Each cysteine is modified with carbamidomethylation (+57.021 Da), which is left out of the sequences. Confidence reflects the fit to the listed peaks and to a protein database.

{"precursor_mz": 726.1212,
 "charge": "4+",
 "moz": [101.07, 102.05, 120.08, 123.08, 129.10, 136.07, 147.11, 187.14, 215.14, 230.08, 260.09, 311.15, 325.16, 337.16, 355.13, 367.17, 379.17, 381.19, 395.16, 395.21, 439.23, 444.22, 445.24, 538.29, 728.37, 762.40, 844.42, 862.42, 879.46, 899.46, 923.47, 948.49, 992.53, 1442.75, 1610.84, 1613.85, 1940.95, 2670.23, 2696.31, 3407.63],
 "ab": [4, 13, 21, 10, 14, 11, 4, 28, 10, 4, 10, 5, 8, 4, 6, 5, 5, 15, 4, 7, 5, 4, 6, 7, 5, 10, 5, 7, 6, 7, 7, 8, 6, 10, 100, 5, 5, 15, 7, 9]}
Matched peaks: {"102.05": "E immonium", "120.08": "F immonium", "136.07": "Y immonium", "260.09": "b3", "844.42": "b8-H2O", "862.42": "b8", "879.46": "y8", "992.53": "y9", "1442.75": "y13", "1610.84": "y15", "1940.95": "y19"}
Proposed peptide: SGDIFKVDVGGSEPASLSYLAFEGATKR
Posterior probability: 60%
Observed mass: 2900.456 Da

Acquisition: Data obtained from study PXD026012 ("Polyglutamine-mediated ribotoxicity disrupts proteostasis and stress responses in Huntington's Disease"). Species in the dataset: Homo sapiens and Mus musculus. The protease used was trypsin. The peak lists were processed by MaxQuant, which moves fragments of known charge to their 1+ m/z.